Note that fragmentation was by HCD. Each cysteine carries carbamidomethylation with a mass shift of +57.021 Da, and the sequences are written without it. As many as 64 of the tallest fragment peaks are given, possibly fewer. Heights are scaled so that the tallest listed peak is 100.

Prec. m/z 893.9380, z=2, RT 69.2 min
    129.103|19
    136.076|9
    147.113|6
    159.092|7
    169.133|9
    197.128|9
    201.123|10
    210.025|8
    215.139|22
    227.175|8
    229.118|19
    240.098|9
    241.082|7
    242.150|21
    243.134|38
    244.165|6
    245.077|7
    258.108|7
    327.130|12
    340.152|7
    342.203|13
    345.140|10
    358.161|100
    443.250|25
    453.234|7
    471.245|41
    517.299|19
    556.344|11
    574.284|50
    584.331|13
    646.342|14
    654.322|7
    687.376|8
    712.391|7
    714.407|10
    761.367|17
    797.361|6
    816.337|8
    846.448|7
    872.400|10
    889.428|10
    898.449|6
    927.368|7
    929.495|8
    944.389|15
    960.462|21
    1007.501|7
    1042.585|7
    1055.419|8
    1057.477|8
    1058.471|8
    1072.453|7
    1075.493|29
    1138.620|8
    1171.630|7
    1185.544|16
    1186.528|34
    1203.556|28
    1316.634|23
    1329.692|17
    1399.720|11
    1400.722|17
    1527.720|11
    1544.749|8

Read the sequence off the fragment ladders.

The neutral mass calculated from the precursor m/z 893.9380 and charge 2+ is 1785.861 Da.

y series, C-terminal end first, starting from the mass of water plus a proton (19.018):
y(n) 517.299: +498.281 = an unresolved gap
y(n) 646.342: +129.043 = E
y(n) 761.367: +115.025 = D
y(n) 889.428: +128.061 = Q
y(n) 960.462: +71.034 = A
y(n) 1075.493: +115.031 = D
y(n) 1203.556: +128.063 = Q
y(n) 1316.634: +113.078 = L/I
y(n) 1544.749: +228.115 = tentatively D + L/I, or E + V, order unknown
Final y -> MH+: 242.12 = tentatively E + L/I, or K + N, or N + Q, order unknown

From the N-terminus, the b series, with one proton (1.007) as its origin:
b2 243.134: +242.127 = tentatively E + L/I, or K + N, order unknown
b3 358.161: +115.027 = D
b4 471.245: +113.084 = L/I
b5 584.331: +113.086 = L/I
b6 712.391: +128.060 = Q
b8 898.449: +186.058 = tentatively A + D, or E + G, order unknown
b(n) 1527.720: +629.271 = an unresolved gap
Step from the last b ion to MH+ less water: 241.14 = tentatively L/I + Q, order unknown

From b 1527.720, y 517.299 and the neutral mass: 257.14 = tentatively E + K, or R + T, order unknown

Putting the steps together: <242.127>DLLQDAQDE<257.14><241.14>. This is not a full sequence. Mass does not tell L from I, so L stands for either.

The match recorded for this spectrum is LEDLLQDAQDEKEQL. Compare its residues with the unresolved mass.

LE accounts for the 242.127 gap (calc. 242.127).
KE accounts for the 257.14 gap (calc. 257.138).
QL accounts for the 241.14 gap (calc. 241.143).
The whole peptide comes to 1785.863 Da, against 1785.861 measured.

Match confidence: confident
Interpreted peaks: 201.123: internal-DL-CO; 215.139: a2; 227.175: internal-LL; 229.118: internal-DL; 240.098: internal-EQ-H2O; 242.150: y2-H2O; 243.134: b2; 245.077: internal-ED; 258.108: internal-EQ; 340.152: b3-H2O; 342.203: internal-DLL; 358.161: b3; 443.250: a4; 453.234: b4-H2O; 471.245: b4; 517.299: y4; 584.331: b5; 646.342: y5; 712.391: b6; 761.367: y6; 872.400: y7-NH3; 889.428: y7; 898.449: b8; 960.462: y8; 1057.477: y9-H2O; 1058.471: y9-NH3; 1075.493: y9; 1185.544: y10-H2O; 1186.528: y10-NH3; 1203.556: y10; 1316.634: y11; 1527.720: b13; 1544.749: y13